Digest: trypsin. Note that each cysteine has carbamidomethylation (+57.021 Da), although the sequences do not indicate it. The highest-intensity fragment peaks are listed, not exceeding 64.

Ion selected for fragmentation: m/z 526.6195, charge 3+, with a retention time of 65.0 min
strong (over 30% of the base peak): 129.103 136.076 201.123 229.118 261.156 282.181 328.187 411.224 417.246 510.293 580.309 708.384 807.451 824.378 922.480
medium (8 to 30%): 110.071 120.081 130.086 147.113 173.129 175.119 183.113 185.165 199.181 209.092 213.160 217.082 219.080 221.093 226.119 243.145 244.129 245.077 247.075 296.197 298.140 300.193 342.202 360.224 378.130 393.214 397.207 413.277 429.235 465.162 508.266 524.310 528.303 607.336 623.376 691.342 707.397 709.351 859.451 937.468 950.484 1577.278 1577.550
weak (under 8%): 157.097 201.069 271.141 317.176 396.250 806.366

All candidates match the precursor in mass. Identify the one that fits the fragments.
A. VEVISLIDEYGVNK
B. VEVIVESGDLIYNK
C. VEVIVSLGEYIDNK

The answer is A.

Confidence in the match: secure
Fragment ions: 147.113: y1; 261.156: y2; 360.224: y3; 417.246: y4; 580.309: y5; 709.351: y6; 824.378: y7; 937.468: y8; 229.118: b2; 328.187: b3; 528.303: b5; 129.103: y1-18; 130.086: y1-17; 243.145: y2-18; 244.129: y2-17; 691.342: y6-18; 806.366: y7-18; 510.293: b5-18; 623.376: b6-18; 201.123: a2; 300.193: a3; 157.097: int(GV); 185.165: int(VI-28); 213.160: int(VI); 217.082: int(DE-28); 221.093: int(YG); 245.077: int(DE); 271.141: int(GVN); 342.202: int(EVI); 413.277: int(VISL); 429.235: int(EVIS); 465.162: int(DEYG); 136.076: Y immonium